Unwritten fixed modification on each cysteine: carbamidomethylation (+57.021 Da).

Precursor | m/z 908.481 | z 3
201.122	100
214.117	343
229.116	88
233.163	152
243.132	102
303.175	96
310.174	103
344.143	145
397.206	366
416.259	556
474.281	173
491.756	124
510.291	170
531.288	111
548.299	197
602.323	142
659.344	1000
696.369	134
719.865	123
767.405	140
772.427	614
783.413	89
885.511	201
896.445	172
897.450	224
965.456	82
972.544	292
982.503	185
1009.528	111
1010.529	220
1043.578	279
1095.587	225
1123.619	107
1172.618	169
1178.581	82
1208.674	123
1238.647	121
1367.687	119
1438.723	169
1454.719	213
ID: FLGRPPDQALIDDLEASLLGADLGAR (prob. 99%)
Modified residues: none; Formula: C120H195N33O39; Cleavages seen: 16 of 25; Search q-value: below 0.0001
Peaks accounted for:
201.122	100 [int SL]
214.117	343 [unknown]
229.116	88 [int ID]
233.163	152 [a2]
243.132	102 [int LE]
303.175	96 [y3]
310.174	103 [unknown]
344.143	145 [int IDD]
397.206	366 [unknown]
416.259	556 [y4]
474.281	173 [b4]
491.756	124 [b9++]
510.291	170 [unknown]
531.288	111 [y5]
548.299	197 [b10++]
602.323	142 [y6]
659.344	1000 [y7]
696.369	134 [unknown]
719.865	123 [b13++]
767.405	140 [b14-H2O++]
772.427	614 [y8]
783.413	89 [b7]
885.511	201 [y9]
896.445	172 [unknown]
897.450	224 [unknown]
965.456	82 [unknown]
972.544	292 [y10]
982.503	185 [b9]
1009.528	111 [unknown]
1010.529	220 [unknown]
1043.578	279 [y11]
1095.587	225 [b10]
1123.619	107 [unknown]
1172.618	169 [y12]
1178.581	82 [unknown]
1208.674	123 [b11]
1238.647	121 [unknown]
1367.687	119 [unknown]
1438.723	169 [b13]
1454.719	213 [unknown]

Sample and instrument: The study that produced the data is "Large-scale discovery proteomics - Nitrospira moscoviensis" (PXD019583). Species of origin: Nitrospira moscoviensis. Experimental condition: run type: fraction series; strain: M-1; genome: NZ_CP011801.1; material: cells; medium: NOB mineral salts medium with nitrite; setting: membrane bioreactor, steady state; extract: soluble protein fraction, high pH reversed-phase fractionated; fraction: high pH fraction 6. Peptides were produced with trypsin as the protease. The instrument in this experiment was Q Exactive.